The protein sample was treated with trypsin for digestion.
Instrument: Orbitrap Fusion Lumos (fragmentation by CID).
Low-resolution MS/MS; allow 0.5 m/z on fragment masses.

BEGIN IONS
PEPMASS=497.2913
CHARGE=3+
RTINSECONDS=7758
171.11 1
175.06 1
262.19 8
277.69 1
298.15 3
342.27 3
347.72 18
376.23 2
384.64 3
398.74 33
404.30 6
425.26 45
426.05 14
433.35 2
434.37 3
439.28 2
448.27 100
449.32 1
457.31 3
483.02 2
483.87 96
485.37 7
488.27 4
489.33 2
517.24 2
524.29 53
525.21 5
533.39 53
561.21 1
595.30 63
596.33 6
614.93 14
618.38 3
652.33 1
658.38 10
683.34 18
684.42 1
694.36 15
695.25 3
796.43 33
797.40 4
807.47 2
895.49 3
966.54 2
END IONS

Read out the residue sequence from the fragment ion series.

Neutral mass 1488.852 Da (precursor m/z 497.2913, 3+).

y ladder as read from the C-terminus, with water plus a proton (19.018) as the base:
y1 175.06: +156.04 = R
y2 262.19: +87.13 = S
y3 425.26: +163.07 = Y
y4 524.29: +99.03 = V
y5 595.30: +71.01 = A
y6 694.36: +99.06 = V
y7 807.47: +113.11 = L/I
From the final y ion to the whole peptide (MH+): 682.39 = an unassigned stretch

From a start of one proton (1.007), the b ions read from the N-terminal end:
b2 457.31: +456.30 = a gap (could be A + R, or L/I + N, or Q + V, after taking off the terminal +229.16, in either order)
b4 683.34: +226.03 = a gap (could be E + P, or L/I + L/I, in either order)
b5 796.43: +113.09 = L/I
b6 895.49: +99.06 = V
b7 966.54: +71.05 = A

Combined: [456.30][226.03]LVAVYSR. These steps give only the mass of each gap. L is written for L/I.

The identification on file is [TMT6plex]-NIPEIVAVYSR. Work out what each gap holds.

456.30 = [TMT6plex]-NI (calculated 456.290)
226.03 = PE (calculated 226.095)
Peptide mass: 1488.850 Da (calculated).

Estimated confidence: firm, 99%
Matched peaks:
  448.27 b6²⁺
  483.87 b7²⁺
  595.30 y5
  533.39 b8²⁺
  524.29 y4
  425.26 y3
  398.74 b5²⁺
  796.43 b5
  347.72 y6²⁺
  683.34 b4
  694.36 y6
  614.93 b9²⁺
  658.38 b10²⁺
  262.19 y2
  404.30 y7²⁺
  596.33 y5 isotope
  525.21 y4 isotope
  797.40 b5 isotope
  895.49 b6
  298.15 y5²⁺
  457.31 b2
  695.25 y6 isotope
  342.27 b4²⁺
  966.54 b7
  807.47 y7
  684.42 b4 isotope
  175.06 y1